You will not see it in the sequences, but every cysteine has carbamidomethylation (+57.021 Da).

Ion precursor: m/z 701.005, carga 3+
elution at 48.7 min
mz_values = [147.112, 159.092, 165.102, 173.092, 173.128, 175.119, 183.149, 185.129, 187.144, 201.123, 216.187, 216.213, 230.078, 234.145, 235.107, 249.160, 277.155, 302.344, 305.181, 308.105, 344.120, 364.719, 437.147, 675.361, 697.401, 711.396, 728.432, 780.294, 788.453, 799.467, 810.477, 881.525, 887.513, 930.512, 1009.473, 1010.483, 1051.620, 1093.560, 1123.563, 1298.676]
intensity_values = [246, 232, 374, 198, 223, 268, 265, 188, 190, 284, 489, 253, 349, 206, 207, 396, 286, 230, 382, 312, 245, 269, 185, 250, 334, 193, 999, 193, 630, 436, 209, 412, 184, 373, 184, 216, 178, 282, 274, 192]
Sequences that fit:
1) CGSTYAGTPLYMAPETLIR, probability 90%
Mods: only the fixed ones; Chemical formula: C92H145N23O29S2; Monoisotopic mass: 2100.0020 Da; Intensity explained: 26%; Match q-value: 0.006; Residues whose order the peaks leave open: C1-L10, P14-I18
Peak labels: 175.119 (y1); 364.719 (y6(2+)); 711.396 (y6-17); 728.432 (y6); 780.294 (b8-18); 799.467 (y7); 930.512 (y8); 1093.560 (y9)
Probable second peptide in the scan: NDNLSFLSCGIALGVHGTVK (3+, m/z 701.36): 147.112 (y1); 230.078 (b2); 344.120 (b3); 697.401 (y7); 881.525 (y9); 1051.620 (y11)

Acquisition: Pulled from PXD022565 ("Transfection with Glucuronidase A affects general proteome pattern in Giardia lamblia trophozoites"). Sample: Giardia duodenalis assemblage B. Conditions of this sample: strain: WBC6; material: trophozoites; genotype: wild type (untransfected); medium: modified TYI-S-33. Peptides were generated by digestion with trypsin. Instrument and fragmentation method: Q Exactive HF, HCD.